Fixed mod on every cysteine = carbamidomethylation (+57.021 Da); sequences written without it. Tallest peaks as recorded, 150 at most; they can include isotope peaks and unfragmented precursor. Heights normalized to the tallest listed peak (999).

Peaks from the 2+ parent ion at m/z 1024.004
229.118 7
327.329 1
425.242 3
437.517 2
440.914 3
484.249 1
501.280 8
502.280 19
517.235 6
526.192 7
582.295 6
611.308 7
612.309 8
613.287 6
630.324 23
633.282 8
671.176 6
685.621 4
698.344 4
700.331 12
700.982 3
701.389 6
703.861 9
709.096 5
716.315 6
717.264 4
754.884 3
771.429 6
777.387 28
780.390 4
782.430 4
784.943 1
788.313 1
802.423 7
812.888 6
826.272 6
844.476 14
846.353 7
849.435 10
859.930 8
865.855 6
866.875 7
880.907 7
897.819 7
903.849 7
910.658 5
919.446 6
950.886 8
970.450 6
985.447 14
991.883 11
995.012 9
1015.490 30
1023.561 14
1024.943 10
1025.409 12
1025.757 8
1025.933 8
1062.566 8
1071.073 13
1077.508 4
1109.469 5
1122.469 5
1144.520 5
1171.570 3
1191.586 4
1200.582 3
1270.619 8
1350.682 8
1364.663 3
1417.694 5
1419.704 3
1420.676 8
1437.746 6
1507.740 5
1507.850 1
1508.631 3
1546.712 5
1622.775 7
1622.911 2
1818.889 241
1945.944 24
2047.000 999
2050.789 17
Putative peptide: VEPVDASGTEK[+86.0368]AFEPATGR - weak
Peak assignments:
ion	m/z
precursor	2047.000
y17	1818.889
precursor-NH3++	1015.490
y7	777.387
y6	630.324
b10	985.447
b13-H2O++	700.331
y6-H2O	612.309
y9	1062.566
y5	501.280
b12	1270.619
b2	229.118
y15	1622.775
b6	611.308
y6-NH3	613.287
y14	1507.740
b13	1417.694
b14	1546.712
b7	698.344
y10	1191.586
b4	425.242
y5-NH3	484.249

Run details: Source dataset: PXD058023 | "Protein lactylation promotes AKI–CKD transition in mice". Organism of origin: Mus musculus. Conditions of this sample: material: kidney. The proteins were cleaved with trypsin. Spectrometer: timsTOF Pro. The peak lists were processed by MaxQuant, which moves fragments of known charge to their 1+ m/z.